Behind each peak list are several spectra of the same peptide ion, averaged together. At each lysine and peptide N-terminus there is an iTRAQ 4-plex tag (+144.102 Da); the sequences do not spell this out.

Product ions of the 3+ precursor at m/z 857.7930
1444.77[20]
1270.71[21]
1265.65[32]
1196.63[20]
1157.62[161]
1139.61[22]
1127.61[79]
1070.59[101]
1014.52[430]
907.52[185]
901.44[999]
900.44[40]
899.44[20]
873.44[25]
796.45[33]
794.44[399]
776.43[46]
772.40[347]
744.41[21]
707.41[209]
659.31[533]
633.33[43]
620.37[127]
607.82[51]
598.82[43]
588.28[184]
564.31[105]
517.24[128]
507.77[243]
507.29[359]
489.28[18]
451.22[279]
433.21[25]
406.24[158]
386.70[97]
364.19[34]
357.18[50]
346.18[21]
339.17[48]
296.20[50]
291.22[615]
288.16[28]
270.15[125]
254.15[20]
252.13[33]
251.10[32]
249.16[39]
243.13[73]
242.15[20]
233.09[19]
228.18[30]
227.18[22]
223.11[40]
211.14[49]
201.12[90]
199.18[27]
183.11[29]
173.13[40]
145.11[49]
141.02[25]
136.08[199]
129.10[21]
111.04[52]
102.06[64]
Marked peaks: 291.22 -> y1 | 406.24 -> y2 | 507.29 -> y3 | 254.15 -> y3^2 | 620.37 -> y4 | 707.41 -> y5 | 794.44 -> y6 | 907.52 -> y7 | 1070.59 -> y8 | 1157.62 -> y9 | 1270.71 -> y10 | 1444.77 -> y12 | 517.24 -> b3 | 588.28 -> b4 | 659.31 -> b5 | 772.40 -> b6 | 901.44 -> b7 | 1014.52 -> b8 | 1127.61 -> b9 | 489.28 -> y3-18 | 776.43 -> y6-18 | 1139.61 -> y9-18 | 1196.63 -> b10-18 | 744.41 -> a6 | 873.44 -> a7 | 173.13 -> int(LS-28) | 183.11 -> int(LS-18) | 199.18 -> int(LL-28) | 201.12 -> int(LS) | 223.11 -> int(SY-28) | 227.18 -> int(LL) | 233.09 -> int(SY-18) | 243.13 -> int(LE) | 251.10 -> int(SY) | 270.15 -> int(LSS-18) | 288.16 -> int(LSS) | 346.18 -> int(LSY-18) | 364.19 -> int(LSY) | 451.22 -> int(SLSY) | 102.06 -> immonium E | 136.08 -> immonium Y | 145.11 -> intact tag
Putative IDs:
* EQDAALELLSSLSYISSITDK - 0.99
PTMs: only the fixed ones
Chemical formula: C107[13C]6H187N25[15N]2O40
Monoisotopic mass: 2570.3571 Da
Intensity explained: 85%
Backbone bonds with an ion: 17 of 20

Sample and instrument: The biological source of the sample is Plasmodium falciparum. Peptide fragmentation: HCD.